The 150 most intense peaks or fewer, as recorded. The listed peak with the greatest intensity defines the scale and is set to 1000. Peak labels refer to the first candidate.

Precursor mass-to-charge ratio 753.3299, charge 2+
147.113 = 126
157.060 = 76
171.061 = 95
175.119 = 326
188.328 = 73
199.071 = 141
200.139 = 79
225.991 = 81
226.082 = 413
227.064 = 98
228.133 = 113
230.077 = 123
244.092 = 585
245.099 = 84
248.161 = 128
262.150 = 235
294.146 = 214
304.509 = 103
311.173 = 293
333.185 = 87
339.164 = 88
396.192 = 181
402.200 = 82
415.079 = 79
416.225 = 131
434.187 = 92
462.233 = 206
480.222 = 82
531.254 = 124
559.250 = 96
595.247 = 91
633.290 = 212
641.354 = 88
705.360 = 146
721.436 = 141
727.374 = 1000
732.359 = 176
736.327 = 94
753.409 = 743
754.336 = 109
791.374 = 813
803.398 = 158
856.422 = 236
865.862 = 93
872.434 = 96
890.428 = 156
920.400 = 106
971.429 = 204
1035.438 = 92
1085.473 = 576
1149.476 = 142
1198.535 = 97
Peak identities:
y1	175.12
y3	333.19
y4	480.22
y5	595.25
y7	791.37
y7^2	396.19
y8	920.40
y9	1035.44
y10	1149.48
b2	244.09
y4-CH4SO	416.23
y5-CH4SO	531.25
y7-CH4SO	727.37
b2-H2O	226.08
b2-NH3	227.06
b3-H2O	339.16
Top candidate: ENINDEPVDM[Oxidation]SAR (prob. 99%)
Chemical formula: C59H96N18O26S | Calculated monoisotopic mass: 1504.6464 Da | Error: -0.8 ppm | Share of listed intensity explained: 43% | Bonds covered: 9 of 12 | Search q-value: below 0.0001 | Source protein: Transcriptional repressor p66-beta (GATAD2B, Q8WXI9) | Position in protein: 98-110

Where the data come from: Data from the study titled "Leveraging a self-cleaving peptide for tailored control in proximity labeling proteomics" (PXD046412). Sample species: Homo sapiens. The sample: material: cells; extract: streptavidin pull-down of biotinylated proteins. Digestion of the proteins employed trypsin. The mass spectrometer used for acquisition was Q Exactive HF. Fragment peaks have been charge-reduced to 1+ wherever their charge could be determined.